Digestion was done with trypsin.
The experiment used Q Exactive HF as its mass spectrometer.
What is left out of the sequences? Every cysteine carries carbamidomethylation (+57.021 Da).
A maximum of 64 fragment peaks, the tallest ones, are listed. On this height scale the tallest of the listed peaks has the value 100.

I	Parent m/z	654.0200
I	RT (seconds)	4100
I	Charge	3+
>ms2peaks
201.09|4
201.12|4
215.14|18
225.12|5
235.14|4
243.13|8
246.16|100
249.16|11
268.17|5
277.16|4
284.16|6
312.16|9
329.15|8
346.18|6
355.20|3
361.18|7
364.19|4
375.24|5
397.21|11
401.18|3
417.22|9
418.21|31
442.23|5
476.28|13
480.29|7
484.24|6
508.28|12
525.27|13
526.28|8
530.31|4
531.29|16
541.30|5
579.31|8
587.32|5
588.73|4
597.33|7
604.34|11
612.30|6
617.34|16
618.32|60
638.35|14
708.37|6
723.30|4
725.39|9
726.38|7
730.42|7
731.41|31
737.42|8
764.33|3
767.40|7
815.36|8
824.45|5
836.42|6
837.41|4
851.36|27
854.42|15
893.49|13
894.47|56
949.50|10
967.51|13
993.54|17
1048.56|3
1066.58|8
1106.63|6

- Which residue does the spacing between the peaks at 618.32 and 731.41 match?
  The difference is 113.09, which corresponds to leucine or isoleucine (L/I), residue mass 113.08.

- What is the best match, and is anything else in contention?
  1) ELSPVAEQLVYLSLGN(deam)AR (prob. 99%)

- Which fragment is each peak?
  [(246.16, "y2"), (618.32, "y6"), (894.47, "y8"), (418.21, "y4"), (731.41, "y7"), (215.14, "a2"), (993.54, "y9"), (531.29, "y5"), (854.42, "b8"), (638.35, "internal PVAEQL"), (967.51, "b9"), (525.27, "internal PVAEQ"), (508.28, "b5-H2O"), (249.16, "internal YL-CO"), (397.21, "internal PVAE"), (949.50, "b9-H2O"), (312.16, "b3-H2O"), (243.13, "b2"), (329.15, "internal AEQ"), (579.31, "b6-H2O"), (1066.58, "b10"), (361.18, "y3"), (597.33, "b6"), (836.42, "b8-H2O"), (346.18, "internal YLS-H2O"), (1106.63, "y10"), (284.16, "internal SPV"), (268.17, "internal PVA"), (225.12, "b2-H2O"), (442.23, "internal AEQL"), (277.16, "internal YL"), (201.12, "internal LS"), (201.09, "internal AE"), (364.19, "internal YLS"), (401.18, "y4-NH3"), (1048.56, "b10-H2O"), (355.20, "internal SPVA")]

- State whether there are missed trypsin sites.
  No missed sites.

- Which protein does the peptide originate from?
  Apolipophorin isoform X1 (LOC113521068, A0A6J1X726), residues 375 to 392.

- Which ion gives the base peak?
  m/z 246.16 is labelled y2, which refers to the last 2 residues (AR), charge 1+.

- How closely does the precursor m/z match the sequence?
  The expected m/z is 654.0177, making the error +3.5 ppm.